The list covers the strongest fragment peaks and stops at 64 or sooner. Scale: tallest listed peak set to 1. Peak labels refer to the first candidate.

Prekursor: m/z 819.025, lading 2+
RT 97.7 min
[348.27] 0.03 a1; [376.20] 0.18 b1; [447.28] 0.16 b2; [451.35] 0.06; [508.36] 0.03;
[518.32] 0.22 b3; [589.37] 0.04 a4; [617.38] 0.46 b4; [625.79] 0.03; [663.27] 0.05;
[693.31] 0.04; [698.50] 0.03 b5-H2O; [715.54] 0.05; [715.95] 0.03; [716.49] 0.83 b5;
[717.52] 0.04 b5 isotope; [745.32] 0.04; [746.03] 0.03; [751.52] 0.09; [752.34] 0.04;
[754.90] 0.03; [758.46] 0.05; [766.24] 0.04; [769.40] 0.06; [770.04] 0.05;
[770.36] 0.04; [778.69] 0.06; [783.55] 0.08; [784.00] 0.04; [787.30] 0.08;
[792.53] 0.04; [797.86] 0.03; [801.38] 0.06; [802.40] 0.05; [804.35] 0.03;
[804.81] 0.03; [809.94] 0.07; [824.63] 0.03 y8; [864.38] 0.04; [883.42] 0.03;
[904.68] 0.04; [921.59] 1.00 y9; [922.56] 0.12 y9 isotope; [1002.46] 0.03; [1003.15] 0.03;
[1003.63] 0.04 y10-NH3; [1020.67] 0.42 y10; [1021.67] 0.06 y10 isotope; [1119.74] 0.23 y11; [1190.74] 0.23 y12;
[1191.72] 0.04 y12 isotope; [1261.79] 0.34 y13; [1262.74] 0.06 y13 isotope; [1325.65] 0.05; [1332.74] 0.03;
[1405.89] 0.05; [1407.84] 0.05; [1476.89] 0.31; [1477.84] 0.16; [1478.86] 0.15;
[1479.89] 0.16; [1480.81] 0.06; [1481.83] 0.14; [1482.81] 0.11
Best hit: (+304.21)-AAAVVPPLLGGLVR (probable)
Elemental formula: C70[13C]7H134N18[15N]2O18
Calculated mass: 1636.0361 Da
Intensity explained: 62%
Cleavages seen: 6 of 13
Source protein: Malonyl CoA-acyl carrier protein transacylase (KY5_7337, A0A291QLM9)
Position in protein: 6518-6531
Measured neutral mass: 1636.035 Da

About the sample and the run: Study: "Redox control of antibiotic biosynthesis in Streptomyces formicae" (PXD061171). The sample originates from Streptomyces formicae. Experimental condition: material: whole-cell biomass; medium: SFM agar; time: 5 days growth. Protease used: trypsin. The measurements used Orbitrap Eclipse as the mass spectrometer and CID for fragmentation. Fragments were measured at unit resolution, so match them within 0.5 m/z.